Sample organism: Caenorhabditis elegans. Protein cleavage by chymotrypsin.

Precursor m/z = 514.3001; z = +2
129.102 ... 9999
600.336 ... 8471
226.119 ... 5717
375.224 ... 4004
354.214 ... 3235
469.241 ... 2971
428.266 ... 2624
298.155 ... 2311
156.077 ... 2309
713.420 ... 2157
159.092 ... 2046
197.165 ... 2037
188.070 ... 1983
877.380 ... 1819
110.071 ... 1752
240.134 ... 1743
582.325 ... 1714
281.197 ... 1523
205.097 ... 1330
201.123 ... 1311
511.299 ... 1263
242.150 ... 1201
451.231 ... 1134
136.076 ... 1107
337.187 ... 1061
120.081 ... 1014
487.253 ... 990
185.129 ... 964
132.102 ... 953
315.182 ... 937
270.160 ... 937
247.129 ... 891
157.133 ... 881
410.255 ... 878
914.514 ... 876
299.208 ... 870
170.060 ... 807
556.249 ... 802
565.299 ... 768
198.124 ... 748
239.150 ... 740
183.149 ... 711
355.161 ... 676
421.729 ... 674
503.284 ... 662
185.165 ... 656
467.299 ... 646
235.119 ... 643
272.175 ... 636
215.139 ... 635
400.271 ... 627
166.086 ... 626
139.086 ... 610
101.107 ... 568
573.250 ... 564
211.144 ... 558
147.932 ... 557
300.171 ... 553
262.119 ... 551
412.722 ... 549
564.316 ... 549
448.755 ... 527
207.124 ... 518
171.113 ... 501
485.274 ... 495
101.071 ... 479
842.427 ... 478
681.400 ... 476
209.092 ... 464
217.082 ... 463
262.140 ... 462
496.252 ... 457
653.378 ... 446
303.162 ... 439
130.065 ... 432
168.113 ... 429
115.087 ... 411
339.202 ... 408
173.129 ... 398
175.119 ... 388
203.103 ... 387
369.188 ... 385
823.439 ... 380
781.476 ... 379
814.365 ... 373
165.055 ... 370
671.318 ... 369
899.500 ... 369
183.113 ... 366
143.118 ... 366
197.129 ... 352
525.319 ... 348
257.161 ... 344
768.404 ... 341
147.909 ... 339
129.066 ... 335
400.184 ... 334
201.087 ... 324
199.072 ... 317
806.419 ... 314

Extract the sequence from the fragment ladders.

The uncharged mass of the precursor at m/z 514.3001 (2+) is 1026.586 Da.

y series | from C-terminus | start H2O + H+ (19.018):
y1 132.102: +113.084 = L/I
y2 247.129: +115.027 = D
y3 375.224: +128.095 = K
y4 503.284: +128.060 = Q
y5 600.336: +97.052 = P
y6 713.420: +113.084 = L/I
y7 899.500: +186.080 = W
Last y ion to MH+: 128.09 = K

From a start of one proton (1.007), the b ions read from the N-terminal end:
b2 315.182: +314.175 = a gap (could be K + W, in either order)
b3 428.266: +113.084 = L/I
b4 525.319: +97.053 = P
b5 653.378: +128.059 = Q
b6 781.476: +128.098 = K
Remaining mass between the last b ion and MH+ - H2O: 228.11 = a gap (could be D + L/I, or E + V, or M + P, in either order)

The sequence assigned to this spectrum is KWLPQKDL, and its computed mass is 1026.586 Da. These steps cannot tell L from I.

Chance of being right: 0.98
Assigned peaks: [(101.071, "Imm-Q"), (101.107, "a1"), (132.102, "y1"), (159.092, "Imm-W"), (247.129, "y2"), (298.155, "b2-NH3"), (315.182, "b2"), (339.202, "internal LPQ"), (354.214, "internal PQK"), (375.224, "y3"), (400.271, "a3"), (410.255, "b3-H2O"), (428.266, "b3"), (448.755, "b7++"), (467.299, "internal LPQK"), (469.241, "internal PQKD"), (485.274, "y4-H2O"), (503.284, "y4"), (525.319, "b4"), (582.325, "y5-H2O"), (600.336, "y5"), (653.378, "b5"), (713.420, "y6"), (781.476, "b6"), (899.500, "y7")]